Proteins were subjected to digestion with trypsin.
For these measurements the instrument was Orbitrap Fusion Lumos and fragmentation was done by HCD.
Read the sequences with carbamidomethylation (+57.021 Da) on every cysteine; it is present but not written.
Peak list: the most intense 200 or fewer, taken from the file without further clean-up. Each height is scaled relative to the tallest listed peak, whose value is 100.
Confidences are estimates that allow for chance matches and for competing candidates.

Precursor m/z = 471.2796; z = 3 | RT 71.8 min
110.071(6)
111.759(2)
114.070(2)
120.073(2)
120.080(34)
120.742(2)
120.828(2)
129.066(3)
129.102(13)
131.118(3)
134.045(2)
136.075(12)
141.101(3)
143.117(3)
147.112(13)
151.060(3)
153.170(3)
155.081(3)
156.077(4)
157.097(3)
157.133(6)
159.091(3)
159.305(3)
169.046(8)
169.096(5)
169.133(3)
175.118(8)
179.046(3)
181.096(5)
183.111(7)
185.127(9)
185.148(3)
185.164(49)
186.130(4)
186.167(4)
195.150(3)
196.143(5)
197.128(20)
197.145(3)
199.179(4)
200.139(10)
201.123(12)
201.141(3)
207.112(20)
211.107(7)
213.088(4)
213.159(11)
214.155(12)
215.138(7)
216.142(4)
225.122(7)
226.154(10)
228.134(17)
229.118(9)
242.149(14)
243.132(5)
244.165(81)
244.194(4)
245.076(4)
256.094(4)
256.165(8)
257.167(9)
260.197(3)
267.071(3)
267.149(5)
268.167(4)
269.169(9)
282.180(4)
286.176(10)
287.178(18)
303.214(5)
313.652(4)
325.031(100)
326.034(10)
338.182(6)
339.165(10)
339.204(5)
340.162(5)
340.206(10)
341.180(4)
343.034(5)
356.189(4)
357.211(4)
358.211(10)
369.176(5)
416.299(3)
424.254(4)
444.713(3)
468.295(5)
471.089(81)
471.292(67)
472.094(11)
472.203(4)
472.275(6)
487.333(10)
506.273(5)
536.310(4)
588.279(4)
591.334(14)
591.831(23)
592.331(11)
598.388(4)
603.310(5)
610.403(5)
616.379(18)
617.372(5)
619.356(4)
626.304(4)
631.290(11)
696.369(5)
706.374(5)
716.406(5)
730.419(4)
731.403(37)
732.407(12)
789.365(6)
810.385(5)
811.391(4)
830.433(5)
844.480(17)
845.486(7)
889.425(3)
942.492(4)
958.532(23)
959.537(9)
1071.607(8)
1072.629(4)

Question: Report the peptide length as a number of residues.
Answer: 12 residues long.

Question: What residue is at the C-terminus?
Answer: The residue is lysine (K).

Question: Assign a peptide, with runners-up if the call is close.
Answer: VIQLNIDEAIRK - confident, 99%

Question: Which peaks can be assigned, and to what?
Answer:
mz,ion
147.11,y1
303.21,y2
416.30,y3
487.33,y4
616.38,y5
731.40,y6
844.48,y7
958.53,y8
1071.61,y9
536.31,y9^2
213.16,b2
129.10,y1-H2O
200.14,y3-NH3^2
591.33,y10-H2O^2
591.83,y10-NH3^2
195.15,b2-H2O
185.16,a2
356.19,QLN internal
472.20,NIDE internal
186.17,a2 iso1
592.33,y10-NH3^2 iso1
732.41,y6 iso1
845.49,y7 iso1
959.54,y8 iso1

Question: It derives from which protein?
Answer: Mitogen-activated protein kinase kinase 2 (MKK2, Q9S7U9), residues 100 to 111 (other genes whose proteins hold it: 2).